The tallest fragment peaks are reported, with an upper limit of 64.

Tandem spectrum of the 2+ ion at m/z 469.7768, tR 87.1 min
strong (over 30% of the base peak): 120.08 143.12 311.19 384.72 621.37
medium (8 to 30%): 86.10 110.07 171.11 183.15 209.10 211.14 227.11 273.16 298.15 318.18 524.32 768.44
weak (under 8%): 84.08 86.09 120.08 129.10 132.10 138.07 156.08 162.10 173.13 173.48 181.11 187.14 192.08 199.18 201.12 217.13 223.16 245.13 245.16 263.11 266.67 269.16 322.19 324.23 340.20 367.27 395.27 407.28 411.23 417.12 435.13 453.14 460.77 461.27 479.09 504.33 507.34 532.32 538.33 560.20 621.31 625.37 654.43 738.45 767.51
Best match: GLFPLLAHA
ID confidence: 0.99
Monoisotopic mass: 937.5385 Da | Mass error: +0.5 ppm | Matched intensity: 85% | Bonds covered: 6 of 8 | Residues whose order the peaks leave open: G1-L2, H8-A9
Fragment annotation: 86.10 = imm L/I, 110.07 = imm H, 120.08 = imm F, 143.12 = a2, 171.11 = b2, 183.15 = internal PL-CO, 209.10 = y2-H2O, 211.14 = internal PL, 217.13 = internal FP-CO, 227.11 = y2, 245.13 = internal FP, 298.15 = y3, 311.19 = y6++, 318.18 = b3, 322.19 = internal LAH, 324.23 = internal PLL, 384.72 = y7++, 395.27 = internal PLLA, 411.23 = y4, 460.77 = precursor-H2O++, 524.32 = y5, 532.32 = internal PLLAH, 621.37 = y6, 768.44 = y7

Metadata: Species of origin: Homo sapiens. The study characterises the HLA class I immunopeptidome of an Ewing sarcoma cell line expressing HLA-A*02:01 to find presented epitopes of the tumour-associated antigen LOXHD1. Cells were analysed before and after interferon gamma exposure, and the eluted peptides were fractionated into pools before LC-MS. Sample details: run type: fraction series; strain: SK-N-MC expressing HLA-A*02:01; material: cells; health: Ewing sarcoma; treatment: interferon gamma; dose: 100 IU/mL; time: 24 h; extract: HLA class I peptides (bb7.2 immunoprecipitation); fraction: 7. Take into account that no protease digestion was applied to these peptides. Instrument: Orbitrap Fusion; fragmentation: HCD.